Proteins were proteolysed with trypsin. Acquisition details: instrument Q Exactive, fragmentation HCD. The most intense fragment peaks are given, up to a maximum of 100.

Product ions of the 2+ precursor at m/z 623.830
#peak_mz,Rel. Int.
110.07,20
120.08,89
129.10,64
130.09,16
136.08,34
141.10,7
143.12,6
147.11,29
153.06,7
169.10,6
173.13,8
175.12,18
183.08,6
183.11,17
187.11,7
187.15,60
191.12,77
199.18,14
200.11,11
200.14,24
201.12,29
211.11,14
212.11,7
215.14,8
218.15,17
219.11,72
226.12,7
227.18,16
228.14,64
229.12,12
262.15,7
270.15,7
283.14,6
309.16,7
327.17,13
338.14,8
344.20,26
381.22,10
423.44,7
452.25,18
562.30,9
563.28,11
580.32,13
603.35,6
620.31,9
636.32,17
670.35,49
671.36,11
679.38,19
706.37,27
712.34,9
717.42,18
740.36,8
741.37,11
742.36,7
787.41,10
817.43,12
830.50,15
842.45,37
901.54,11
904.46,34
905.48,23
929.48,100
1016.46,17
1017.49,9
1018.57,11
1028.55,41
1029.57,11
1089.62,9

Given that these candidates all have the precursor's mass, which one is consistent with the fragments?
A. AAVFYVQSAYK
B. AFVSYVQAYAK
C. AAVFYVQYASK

Chosen: B (AFVSYVQAYAK). Ion matches (b and y): 2 for A, 10 for B and 1 for C.

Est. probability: 0.99
Annotation:
- 120.08: F immonium
- 129.10: y1-H2O+
- 130.09: y1-NH3+
- 136.08: Y immonium
- 147.11: y1+
- 169.10: VS-H2O internal
- 187.11: VS internal
- 191.12: a2+
- 200.11: QA internal
- 200.14: y2-H2O+
- 201.12: y2-NH3+
- 218.15: y2+
- 219.11: b2+
- 228.14: VQ internal
- 381.22: y3+
- 452.25: y4+
- 563.28: y5-NH3+
- 580.32: y5+
- 679.38: y6+
- 842.45: y7+
- 929.48: y8+
- 1028.55: y9+